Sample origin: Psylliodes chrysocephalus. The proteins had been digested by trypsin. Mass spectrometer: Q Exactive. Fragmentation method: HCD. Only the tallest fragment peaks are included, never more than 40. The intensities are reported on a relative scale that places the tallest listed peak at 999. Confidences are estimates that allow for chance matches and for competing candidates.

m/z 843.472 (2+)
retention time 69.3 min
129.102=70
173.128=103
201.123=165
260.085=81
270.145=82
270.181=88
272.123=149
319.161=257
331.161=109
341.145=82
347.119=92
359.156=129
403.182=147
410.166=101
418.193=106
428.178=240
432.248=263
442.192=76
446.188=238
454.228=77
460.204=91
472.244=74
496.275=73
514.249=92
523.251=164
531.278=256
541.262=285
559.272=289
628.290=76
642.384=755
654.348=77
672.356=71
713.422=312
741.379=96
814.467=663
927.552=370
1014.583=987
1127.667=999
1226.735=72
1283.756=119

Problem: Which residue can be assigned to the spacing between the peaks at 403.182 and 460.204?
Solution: A residue mass of 57.021, that of glycine (G), matches the observed gap of 57.022.

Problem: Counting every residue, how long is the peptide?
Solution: 17 residues long.

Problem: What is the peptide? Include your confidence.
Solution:
  LSSDGVLSITAPIIGDK (confidence 0.99)

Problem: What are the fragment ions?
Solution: 129.102 y1-H2O; 173.128 a2; 201.123 b2; 270.145 b3-H2O; 270.181 int(GVL); 272.123 int(DGV); 319.161 y3; 347.119 int(SSDG); 359.156 int(SDGV); 403.182 b4; 432.248 y4; 442.192 b5-H2O; 460.204 b5; 496.275 int(PIIGD); 531.278 a6; 541.262 b6-H2O; 559.272 b6; 642.384 y6; 654.348 b7-H2O; 672.356 b7; 713.422 y7; 741.379 b8-H2O; 814.467 y8; 927.552 y9; 1014.583 y10; 1127.667 y11; 1226.735 y12; 1283.756 y13

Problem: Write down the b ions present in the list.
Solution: b2, b4, b5, b6 and b7.

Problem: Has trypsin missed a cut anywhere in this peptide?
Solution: No, none.